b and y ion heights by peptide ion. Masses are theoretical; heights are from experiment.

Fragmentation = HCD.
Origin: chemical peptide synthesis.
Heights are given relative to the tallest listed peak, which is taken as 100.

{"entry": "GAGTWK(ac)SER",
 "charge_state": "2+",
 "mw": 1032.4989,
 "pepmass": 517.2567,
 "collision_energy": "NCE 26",
 "data": [[129.07, 18, "b_2"], [175.12, 13, "y_1"], [186.09, 9, "b_3"], [287.14, 23, "b_4"], [304.16, 7, "y_2"], [365.68, 4, "b_7^2"], [374.19, 36, "y_5^2"], [391.19, 57, "y_3"], [424.72, 19, "y_6^2"], [453.23, 19, "y_7^2"], [473.21, 4, "b_5"], [488.75, 6, "y_8^2"], [561.30, 85, "y_4"], [643.32, 3, "b_6"], [730.35, 2, "b_7"], [747.38, 100, "y_5"], [848.43, 12, "y_6"], [905.45, 39, "y_7"]]}

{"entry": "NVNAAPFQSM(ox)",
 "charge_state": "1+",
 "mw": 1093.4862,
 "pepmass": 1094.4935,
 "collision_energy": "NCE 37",
 "data": [[166.05, 75, "y_1"], [214.12, 100, "b_2"], [253.09, 96, "y_2"], [328.16, 94, "b_3"], [381.14, 34, "y_3"], [399.20, 71, "b_4"], [528.21, 17, "y_4"], [625.27, 72, "y_5"], [696.30, 6, "y_6"]]}

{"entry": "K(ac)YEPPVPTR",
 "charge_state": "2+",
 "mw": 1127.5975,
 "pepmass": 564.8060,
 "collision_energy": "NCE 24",
 "data": [[175.12, 1, "y_1"], [333.70, 11, "y_6^2"], [334.18, 39, "b_2"], [373.22, 26, "y_3"], [463.22, 50, "b_3"], [560.27, 2, "b_4"], [569.34, 7, "y_5"], [666.39, 100, "y_6"], [756.39, 11, "b_6"], [795.44, 39, "y_7"], [958.50, 7, "y_8"]]}

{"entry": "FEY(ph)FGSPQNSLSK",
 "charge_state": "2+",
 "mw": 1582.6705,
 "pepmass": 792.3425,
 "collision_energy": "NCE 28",
 "data": [[147.11, 8, "y_1"], [234.14, 15, "y_2"], [277.12, 48, "b_2"], [347.23, 6, "y_3"], [434.26, 10, "y_4"], [520.15, 97, "b_3"], [532.77, 1, "y_10^2"], [548.30, 12, "y_5"], [654.29, 5, "y_11^2"], [667.22, 15, "b_4"], [676.36, 4, "y_6"], [718.81, 5, "y_12^2"], [724.24, 6, "b_5"], [773.42, 100, "y_7"], [811.27, 11, "b_6"], [860.45, 26, "y_8"], [917.47, 77, "y_9"], [1036.38, 1, "b_8"], [1064.54, 59, "y_10"], [1307.57, 48, "y_11"], [1436.61, 1, "y_12"]]}

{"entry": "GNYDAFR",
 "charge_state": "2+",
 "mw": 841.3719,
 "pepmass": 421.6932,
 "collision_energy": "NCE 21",
 "data": [[172.07, 58, "b_2"], [175.12, 14, "y_1"], [322.19, 23, "y_2"], [335.14, 8, "b_3"], [336.16, 23, "y_5^2"], [393.22, 92, "y_3"], [450.16, 2, "b_4"], [508.25, 84, "y_4"], [671.31, 100, "y_5"]]}